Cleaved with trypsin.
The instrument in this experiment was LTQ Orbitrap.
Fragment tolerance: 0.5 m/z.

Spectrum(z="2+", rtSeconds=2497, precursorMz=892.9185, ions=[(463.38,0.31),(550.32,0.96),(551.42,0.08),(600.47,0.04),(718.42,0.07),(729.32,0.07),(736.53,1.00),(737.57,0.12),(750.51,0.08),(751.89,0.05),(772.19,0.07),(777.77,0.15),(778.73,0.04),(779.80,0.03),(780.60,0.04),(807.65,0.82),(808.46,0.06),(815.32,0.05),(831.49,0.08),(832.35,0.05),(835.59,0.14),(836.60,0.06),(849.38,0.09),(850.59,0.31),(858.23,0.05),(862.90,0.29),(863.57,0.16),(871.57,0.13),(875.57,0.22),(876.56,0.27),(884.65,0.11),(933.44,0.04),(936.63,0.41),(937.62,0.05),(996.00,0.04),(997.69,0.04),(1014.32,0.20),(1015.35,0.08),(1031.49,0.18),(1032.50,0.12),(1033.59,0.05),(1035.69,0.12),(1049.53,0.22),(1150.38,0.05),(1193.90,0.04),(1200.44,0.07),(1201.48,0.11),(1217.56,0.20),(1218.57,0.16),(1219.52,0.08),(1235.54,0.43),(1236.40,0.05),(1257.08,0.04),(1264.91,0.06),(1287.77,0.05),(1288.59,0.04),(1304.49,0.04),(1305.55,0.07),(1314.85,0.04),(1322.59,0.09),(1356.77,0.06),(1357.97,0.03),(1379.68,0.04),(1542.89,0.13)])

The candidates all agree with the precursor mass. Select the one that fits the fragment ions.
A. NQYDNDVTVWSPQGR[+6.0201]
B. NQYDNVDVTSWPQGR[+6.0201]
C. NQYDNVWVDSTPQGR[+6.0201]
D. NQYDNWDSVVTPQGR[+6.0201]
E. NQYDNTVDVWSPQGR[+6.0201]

Pick A, NQYDNDVTVWSPQGR[+6.0201]. Counting the matched b and y ions gives 16 for A, 12 for B, 8 for C, 10 for D and 12 for E.

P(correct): 0.99
Peak labels:
463.38	y4
550.32	y5
736.53	y6
835.59	y7
936.63	y8
1035.69	y9
1379.68	y12
1542.89	y13
772.19	y13++
750.51	b6
849.38	b7
1049.53	b9
1235.54	b10
1322.59	b11
718.42	y6-H2O
831.49	b7-H2O
933.44	b8-NH3
1031.49	b9-H2O
1217.56	b10-H2O
551.42	y5 13C
737.57	y6 13C
836.60	y7 13C
937.62	y8 13C
1218.57	b10-H2O 13C
1236.40	b10 13C